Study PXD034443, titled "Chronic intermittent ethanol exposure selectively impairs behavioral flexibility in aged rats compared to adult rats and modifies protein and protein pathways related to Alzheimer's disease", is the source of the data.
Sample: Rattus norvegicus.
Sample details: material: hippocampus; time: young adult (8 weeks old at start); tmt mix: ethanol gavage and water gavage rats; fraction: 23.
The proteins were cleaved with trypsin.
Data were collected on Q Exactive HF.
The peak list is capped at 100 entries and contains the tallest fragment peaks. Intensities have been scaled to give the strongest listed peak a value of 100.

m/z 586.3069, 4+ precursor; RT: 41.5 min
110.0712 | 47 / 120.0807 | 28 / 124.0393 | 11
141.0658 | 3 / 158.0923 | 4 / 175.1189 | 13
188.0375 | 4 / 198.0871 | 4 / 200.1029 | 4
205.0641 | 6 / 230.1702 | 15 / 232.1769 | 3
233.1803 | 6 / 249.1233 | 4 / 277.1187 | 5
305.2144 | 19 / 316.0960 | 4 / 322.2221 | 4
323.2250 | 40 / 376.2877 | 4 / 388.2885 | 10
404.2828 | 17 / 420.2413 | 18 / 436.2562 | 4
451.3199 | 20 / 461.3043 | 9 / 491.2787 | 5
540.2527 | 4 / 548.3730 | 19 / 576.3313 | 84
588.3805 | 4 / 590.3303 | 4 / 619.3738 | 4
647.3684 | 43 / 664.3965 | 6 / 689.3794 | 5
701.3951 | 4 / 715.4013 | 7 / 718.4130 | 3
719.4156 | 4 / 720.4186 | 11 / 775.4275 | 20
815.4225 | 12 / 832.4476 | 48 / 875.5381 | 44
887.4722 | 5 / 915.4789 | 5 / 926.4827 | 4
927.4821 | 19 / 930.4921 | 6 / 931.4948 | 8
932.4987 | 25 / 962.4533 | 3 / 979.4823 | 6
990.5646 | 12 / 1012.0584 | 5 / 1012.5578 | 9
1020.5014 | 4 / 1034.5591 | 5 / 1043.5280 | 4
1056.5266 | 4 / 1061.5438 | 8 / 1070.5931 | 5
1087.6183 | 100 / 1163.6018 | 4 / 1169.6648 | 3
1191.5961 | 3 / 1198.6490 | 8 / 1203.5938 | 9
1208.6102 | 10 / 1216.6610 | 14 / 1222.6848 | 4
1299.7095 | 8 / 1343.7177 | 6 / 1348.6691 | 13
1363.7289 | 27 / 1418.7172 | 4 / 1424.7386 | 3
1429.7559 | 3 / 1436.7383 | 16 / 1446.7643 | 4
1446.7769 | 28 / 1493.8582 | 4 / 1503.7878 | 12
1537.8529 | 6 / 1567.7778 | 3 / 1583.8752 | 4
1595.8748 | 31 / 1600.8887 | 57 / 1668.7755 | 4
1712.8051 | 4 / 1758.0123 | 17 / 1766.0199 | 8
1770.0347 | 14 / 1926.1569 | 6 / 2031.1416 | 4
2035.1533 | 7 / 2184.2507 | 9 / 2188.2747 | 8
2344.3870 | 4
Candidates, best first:
1) (+304.21)-VGDAQGM(+15.99)FEPDGGGRPK(+304.21) | 0.99
Mods: a TMTpro tag on the N-terminus, oxidation on M7 and a TMTpro tag on K17 | Molecular formula: C88[13C]14H162N24[15N]4O32S | Precursor error: +0.1 ppm | Matched intensity: 48% | Backbone bonds with an ion: 13 of 16 | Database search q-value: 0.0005 | Protein match: Sodium/calcium exchanger 2 (Slc8a2, P48768) | Protein positions: 487-503 | Protein's organism: Rattus norvegicus | Observed mass: 2341.198 Da
Peak assignments: immonium F = 120.0807; internal AQ = 200.1029; internal GM(+15.99) = 205.0641; internal FE-CO = 249.1233; internal FE = 277.1187; cleaved tag = 305.2144; a1 = 376.2877; b1 = 404.2828; y1 = 451.3199; b2 = 461.3043; internal PDGGGR = 540.2527; y2 = 548.3730; b3 = 576.3313; a4 = 619.3738; b4 = 647.3684; b5 = 775.4275; b6-NH3 = 815.4225; b6 = 832.4476; y6 = 875.5381; b7-NH3 = 962.4533; b7 = 979.4823; y7 = 990.5646; y8-NH3 = 1070.5931; y8 = 1087.6183; b9-CH4SO = 1191.5961; y9-H2O = 1198.6490; y9 = 1216.6610; y10 = 1363.7289; y11-CH4SO = 1446.7643; y12-CH4SO = 1503.7878; y12 = 1567.7778